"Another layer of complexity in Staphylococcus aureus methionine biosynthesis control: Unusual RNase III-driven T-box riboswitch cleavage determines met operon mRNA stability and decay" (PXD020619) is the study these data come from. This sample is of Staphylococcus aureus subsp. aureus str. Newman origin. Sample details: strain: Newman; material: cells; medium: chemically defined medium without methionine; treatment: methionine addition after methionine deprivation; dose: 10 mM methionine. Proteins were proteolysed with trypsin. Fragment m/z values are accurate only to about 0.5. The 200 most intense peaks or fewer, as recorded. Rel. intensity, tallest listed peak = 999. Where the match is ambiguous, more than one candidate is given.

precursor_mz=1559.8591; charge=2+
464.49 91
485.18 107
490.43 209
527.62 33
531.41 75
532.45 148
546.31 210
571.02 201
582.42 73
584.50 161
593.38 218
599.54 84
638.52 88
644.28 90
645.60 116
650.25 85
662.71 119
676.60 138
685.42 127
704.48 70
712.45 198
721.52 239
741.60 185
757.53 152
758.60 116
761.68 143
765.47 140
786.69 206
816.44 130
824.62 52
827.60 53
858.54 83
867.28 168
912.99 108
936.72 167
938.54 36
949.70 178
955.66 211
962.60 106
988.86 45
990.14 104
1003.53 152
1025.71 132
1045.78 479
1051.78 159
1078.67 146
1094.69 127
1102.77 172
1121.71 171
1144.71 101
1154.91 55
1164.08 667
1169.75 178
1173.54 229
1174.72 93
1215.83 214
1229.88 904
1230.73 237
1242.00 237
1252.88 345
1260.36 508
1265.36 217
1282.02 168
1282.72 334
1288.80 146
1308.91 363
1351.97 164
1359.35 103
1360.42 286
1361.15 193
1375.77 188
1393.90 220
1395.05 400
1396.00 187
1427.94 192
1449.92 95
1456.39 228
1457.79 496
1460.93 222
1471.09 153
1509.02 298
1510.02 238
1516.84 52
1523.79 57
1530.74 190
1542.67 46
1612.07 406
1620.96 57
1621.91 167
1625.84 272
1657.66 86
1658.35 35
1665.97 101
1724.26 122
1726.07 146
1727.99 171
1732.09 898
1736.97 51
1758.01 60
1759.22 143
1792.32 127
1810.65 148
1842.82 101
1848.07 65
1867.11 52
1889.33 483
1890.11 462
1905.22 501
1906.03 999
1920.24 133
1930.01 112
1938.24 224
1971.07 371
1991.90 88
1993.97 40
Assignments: {"582.42": "y5", "824.62": "y7", "1509.02": "y14", "1621.91": "y15", "1848.07": "y17", "1905.22": "y18", "1427.94": "y28++", "644.28": "b6-H2O", "757.53": "b7-H2O", "1867.11": "a19", "1510.02": "y14 13C"}
Match: TYNIVALPGDGIGPEILNGSLSLLEIISNK(+8), uncertain
Neutral mass: 3117.704 Da